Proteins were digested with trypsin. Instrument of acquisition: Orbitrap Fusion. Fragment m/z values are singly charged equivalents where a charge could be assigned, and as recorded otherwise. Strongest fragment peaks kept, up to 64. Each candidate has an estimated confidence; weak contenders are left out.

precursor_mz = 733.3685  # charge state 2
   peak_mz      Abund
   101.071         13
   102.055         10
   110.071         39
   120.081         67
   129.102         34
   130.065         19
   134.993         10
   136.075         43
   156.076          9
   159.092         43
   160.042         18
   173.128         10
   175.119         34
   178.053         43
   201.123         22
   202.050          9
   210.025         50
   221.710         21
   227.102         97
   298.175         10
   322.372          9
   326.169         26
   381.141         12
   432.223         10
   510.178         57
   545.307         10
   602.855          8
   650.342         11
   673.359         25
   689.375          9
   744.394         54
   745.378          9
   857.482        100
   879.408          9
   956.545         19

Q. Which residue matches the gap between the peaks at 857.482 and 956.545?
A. The two peaks differ by 99.063; this matches valine (V), residue mass 99.068.

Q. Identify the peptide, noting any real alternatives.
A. [-17.0265]-QGDPEVLAQLQER
Match probability: 0.99

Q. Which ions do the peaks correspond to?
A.
  175.119 y1 +R
  432.223 y3 +QE
  545.307 y4 +L
  673.359 y5 +Q
  744.394 y6 +A
  857.482 y7 +L
  956.545 y8 +V
  381.141 b4
  510.178 b5 +E
  326.169 internal PEV
  101.071 Imm-Q
  102.055 Imm-E

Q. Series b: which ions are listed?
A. b4 and b5.